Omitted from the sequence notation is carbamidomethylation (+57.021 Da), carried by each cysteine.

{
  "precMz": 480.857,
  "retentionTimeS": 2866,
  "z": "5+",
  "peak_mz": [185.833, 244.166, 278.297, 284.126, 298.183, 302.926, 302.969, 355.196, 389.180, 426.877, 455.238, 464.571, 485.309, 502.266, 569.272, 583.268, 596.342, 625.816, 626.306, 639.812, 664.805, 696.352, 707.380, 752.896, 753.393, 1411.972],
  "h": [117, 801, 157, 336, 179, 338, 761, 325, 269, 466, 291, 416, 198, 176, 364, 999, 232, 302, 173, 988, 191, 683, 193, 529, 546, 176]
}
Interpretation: SSRGNGHFQGHLLLPGEQIQPK - strong, 90%
Molecular formula: C105H166N34O31; Calculated mass: 2399.2458 Da; Intensity explained: 68%; Taxon: Homo sapiens; Neutral mass: 2399.249 Da; Residues the ladder does not order: S1-H11, P15-Q18, I19-Q20, P21-K22
Labelled peaks:
- 244.166: y2
- 284.126: int. PGE
- 355.196: y3-NH3
- 389.180: b11+++
- 426.877: b12+++
- 464.571: b13+++
- 485.309: y4
- 502.266: b14+++
- 583.268: b11++
- 596.342: y5-NH3
- 639.812: b12++
- 696.352: b13++
- 752.896: b14++
- 753.393: b14++ isotope

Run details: The sample under study is from Homo sapiens. Experimental condition: strain: HEK293; material: cells; extract: FLAG immunoprecipitation. Peptides were produced with trypsin as the protease. The instrument was Q Exactive HF, and the fragmentation method was HCD.